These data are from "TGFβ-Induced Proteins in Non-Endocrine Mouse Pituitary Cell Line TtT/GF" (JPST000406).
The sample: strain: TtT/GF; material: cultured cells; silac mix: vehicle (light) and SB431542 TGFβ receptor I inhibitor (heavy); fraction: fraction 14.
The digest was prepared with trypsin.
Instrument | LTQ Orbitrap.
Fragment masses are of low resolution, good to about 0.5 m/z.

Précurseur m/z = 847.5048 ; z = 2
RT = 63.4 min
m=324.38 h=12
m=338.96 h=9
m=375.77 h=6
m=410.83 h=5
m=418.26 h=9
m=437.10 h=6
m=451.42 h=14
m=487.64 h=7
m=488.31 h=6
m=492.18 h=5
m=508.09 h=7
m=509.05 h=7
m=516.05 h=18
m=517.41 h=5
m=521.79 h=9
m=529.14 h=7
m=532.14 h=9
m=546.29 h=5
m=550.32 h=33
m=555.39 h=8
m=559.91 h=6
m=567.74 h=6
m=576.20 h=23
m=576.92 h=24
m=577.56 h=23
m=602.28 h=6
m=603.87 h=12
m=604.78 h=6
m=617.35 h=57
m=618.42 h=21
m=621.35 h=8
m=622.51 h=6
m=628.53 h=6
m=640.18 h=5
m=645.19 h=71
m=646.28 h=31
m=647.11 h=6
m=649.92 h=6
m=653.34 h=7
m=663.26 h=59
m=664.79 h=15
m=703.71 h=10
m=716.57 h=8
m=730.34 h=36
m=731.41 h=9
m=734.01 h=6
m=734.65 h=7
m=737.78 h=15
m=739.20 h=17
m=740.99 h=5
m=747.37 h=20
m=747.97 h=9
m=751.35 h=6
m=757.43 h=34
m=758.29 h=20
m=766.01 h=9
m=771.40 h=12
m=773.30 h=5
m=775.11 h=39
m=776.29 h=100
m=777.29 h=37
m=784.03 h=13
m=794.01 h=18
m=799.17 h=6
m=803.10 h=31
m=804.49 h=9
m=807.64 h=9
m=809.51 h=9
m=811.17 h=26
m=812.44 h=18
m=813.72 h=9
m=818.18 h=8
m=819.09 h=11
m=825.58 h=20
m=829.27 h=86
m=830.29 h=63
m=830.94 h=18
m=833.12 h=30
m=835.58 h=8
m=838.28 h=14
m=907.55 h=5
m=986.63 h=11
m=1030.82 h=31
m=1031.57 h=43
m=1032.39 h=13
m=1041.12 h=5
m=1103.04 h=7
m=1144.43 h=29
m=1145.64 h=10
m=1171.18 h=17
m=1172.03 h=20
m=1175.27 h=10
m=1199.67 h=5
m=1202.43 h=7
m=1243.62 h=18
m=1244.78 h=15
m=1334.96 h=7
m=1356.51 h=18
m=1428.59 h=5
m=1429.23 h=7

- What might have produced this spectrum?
  ISHLVLPVQPENTLK[+6.0201] (99%)

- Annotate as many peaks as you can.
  {"645.19": "b(6)-18", "663.26": "b(6)", "1031.57": "y(9)", "550.32": "b(5)", "646.28": "b(6)-18+i", "1144.43": "y(10)", "747.37": "y(13)(2+)", "1356.51": "y(12)", "1243.62": "y(11)", "1244.78": "y(11)+i", "838.28": "precursor-18(2+)", "451.42": "b(4)", "1032.39": "y(9)+i", "532.14": "b(5)-18", "418.26": "y(7)(2+)", "835.58": "y(7)", "1428.59": "b(13)"}

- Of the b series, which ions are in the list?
  b4, b5, b6 and b13.

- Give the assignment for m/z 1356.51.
  You are looking at y(12) at m/z 1356.51, which corresponds to the last 12 residues (LVLPVQPENTLK), charge 1+.